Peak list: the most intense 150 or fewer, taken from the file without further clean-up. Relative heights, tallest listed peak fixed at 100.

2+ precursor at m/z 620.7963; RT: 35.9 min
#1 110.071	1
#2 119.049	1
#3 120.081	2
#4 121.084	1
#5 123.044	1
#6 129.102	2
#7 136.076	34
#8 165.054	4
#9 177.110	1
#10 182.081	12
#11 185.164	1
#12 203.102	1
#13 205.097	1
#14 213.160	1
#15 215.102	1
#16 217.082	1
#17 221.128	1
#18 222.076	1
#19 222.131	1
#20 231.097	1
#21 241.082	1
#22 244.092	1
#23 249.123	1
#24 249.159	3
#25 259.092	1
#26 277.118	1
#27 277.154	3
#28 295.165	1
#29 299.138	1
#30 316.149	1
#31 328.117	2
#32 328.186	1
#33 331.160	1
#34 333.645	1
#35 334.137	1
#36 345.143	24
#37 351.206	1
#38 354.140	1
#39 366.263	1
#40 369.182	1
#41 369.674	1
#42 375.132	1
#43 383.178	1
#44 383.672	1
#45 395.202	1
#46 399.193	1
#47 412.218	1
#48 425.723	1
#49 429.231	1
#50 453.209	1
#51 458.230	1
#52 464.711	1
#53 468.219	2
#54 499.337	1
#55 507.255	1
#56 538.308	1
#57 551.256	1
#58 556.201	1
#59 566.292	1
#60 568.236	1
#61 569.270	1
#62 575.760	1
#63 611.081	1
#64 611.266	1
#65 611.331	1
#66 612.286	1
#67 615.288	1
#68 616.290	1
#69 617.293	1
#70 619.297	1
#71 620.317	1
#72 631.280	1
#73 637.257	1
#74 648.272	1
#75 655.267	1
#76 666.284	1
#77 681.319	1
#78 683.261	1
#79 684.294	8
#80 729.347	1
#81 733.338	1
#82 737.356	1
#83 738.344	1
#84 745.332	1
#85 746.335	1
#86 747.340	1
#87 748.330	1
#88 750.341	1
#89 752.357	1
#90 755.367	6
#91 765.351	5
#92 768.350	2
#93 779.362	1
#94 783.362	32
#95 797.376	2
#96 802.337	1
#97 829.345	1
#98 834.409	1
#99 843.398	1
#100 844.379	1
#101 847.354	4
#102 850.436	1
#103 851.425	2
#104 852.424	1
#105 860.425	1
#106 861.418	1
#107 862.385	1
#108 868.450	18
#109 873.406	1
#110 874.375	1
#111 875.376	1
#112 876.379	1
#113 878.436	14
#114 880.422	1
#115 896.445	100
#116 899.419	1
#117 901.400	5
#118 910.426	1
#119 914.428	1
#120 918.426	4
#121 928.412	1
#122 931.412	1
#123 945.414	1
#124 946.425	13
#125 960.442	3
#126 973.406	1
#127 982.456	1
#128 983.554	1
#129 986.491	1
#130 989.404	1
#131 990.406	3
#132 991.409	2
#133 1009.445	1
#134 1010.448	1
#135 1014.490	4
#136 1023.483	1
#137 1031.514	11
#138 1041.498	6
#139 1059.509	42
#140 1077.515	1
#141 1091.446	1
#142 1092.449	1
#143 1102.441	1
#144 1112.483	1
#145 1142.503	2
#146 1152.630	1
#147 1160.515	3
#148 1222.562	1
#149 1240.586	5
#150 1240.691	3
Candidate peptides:
#1 KSDHTDVLYY | 0.99
Elemental formula: C56H81N13O19 | Explained intensity: 75% | Bond coverage: 8 of 9 | Observed mass: 1239.578 Da
Fragment annotation: 110.071 -> H immonium, 136.076 -> Y immonium, 182.081 -> y1, 185.164 -> int VL-CO, 213.160 -> int VL, 215.102 -> int DV, 217.082 -> int TD, 249.159 -> int LY-CO, 277.154 -> int LY, 316.149 -> int TDV, 328.186 -> int DVL, 331.160 -> b3, 333.645 -> b6-H2O²⁺, 334.137 -> b6-NH3²⁺, 345.143 -> y2, 354.140 -> int DHT, 383.178 -> b7-H2O²⁺, 383.672 -> b7-NH3²⁺, 429.231 -> int TDVL, 453.209 -> int HTDV, 458.230 -> y3, 468.219 -> b4, 551.256 -> b5-H2O, 569.270 -> b5, 612.286 -> precursor-NH3²⁺, 666.284 -> b6-H2O, 684.294 -> b6, 755.367 -> y6-H2O, 765.351 -> b7-H2O, 783.362 -> b7, 868.450 -> a8, 878.436 -> b8-H2O, 896.445 -> b8, 910.426 -> y7, 1031.514 -> a9, 1041.498 -> b9-H2O, 1059.509 -> b9, 1112.483 -> y9, 1240.586 -> precursor

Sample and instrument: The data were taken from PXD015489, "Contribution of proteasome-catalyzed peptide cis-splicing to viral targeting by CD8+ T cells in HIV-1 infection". The sample was prepared from Homo sapiens. The sample: strain: C8166; material: T cell line cells; treatment: uninfected; extract: HLA class I-bound peptides (W6/32 immunoprecipitation). The workflow contained no protease digestion step. The data come from Orbitrap Fusion Lumos.